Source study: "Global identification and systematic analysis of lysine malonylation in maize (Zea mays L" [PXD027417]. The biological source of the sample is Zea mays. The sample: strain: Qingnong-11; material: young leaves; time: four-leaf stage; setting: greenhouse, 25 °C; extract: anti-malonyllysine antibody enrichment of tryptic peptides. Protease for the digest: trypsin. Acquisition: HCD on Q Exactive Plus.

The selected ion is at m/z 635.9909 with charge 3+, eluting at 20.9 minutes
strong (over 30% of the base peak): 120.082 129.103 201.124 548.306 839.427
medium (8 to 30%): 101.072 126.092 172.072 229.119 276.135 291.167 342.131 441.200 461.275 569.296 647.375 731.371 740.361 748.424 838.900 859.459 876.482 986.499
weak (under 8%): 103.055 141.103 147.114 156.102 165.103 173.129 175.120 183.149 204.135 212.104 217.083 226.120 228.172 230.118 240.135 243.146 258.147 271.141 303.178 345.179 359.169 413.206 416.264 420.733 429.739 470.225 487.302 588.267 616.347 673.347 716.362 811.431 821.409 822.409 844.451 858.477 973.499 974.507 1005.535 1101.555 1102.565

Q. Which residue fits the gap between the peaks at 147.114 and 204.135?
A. The separation is 57.021, consistent with glycine (G) at residue mass 57.021.

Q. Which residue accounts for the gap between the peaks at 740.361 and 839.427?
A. The gap comes to 99.066. The residue that fits is valine (V), residue mass 99.068.

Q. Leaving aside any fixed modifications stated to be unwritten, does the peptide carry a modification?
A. Reportable modification: yes; malonylation on K14.

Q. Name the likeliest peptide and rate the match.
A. GNVKPEDVFQTVSK(mal)SGK, probability 99%

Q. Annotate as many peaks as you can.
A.
- immonium F, 120.082
- b(8), 839.427
- y(1)-H2O, 129.103
- b(7), 740.361
- y(3), 291.167
- b(2), 172.072
- immonium Q, 101.072
- internal-PEDV, 441.200
- b(9), 986.499
- internal-PED, 342.131
- b(3), 271.141
- y(2), 204.135
- internal-PEDVF, 588.267
- b(8)-NH3, 822.409
- y(1), 147.114
- b(5)-NH3++, 240.135
- internal-KPED, 470.225
- a(3), 243.146
- a(8), 811.431

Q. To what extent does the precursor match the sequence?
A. The theoretical m/z is 635.9899, which gives an error of +1.5 ppm.

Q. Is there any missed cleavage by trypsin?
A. It has none.

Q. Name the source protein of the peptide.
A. Copper transport protein CCH (ZEAMMB73_Zm00001d016691, B6SQL3), residues 48 to 64; it is shared, with other genes numbering 4.